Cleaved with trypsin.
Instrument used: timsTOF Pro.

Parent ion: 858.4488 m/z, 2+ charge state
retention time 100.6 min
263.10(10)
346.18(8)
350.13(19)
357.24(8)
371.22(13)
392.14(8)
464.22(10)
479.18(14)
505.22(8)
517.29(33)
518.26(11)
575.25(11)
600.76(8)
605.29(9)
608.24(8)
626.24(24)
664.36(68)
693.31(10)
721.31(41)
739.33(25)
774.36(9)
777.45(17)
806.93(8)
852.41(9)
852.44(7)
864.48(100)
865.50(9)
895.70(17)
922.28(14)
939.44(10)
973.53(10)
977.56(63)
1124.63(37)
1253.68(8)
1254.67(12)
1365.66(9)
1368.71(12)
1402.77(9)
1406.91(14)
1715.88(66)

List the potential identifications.
ISFDEFLSIFQELK (confidence 99%)

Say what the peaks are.
864.48 [y7], 664.36 [y5], 1715.88 [parent], 977.56 [y8], 721.31 [b6-H2O], 1124.63 [y9], 517.29 [y4], 739.33 [b6], 350.13 [int SFD], 777.45 [y6], 371.22 [y3-H2O], 1368.71 [y11], 518.26 [int IFQE], 939.44 [b8], 263.10 [int FD], 852.41 [b7], 1253.68 [y10], 505.22 [int DEFL]

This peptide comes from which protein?
Plastin-3 (A0A8C7LYK4, Oncorhynchus mykiss), residues 75 to 88; the same sequence is also encoded elsewhere (other genes: 9).

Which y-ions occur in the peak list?
y4, y5, y6, y7, y8, y9, y10 and y11.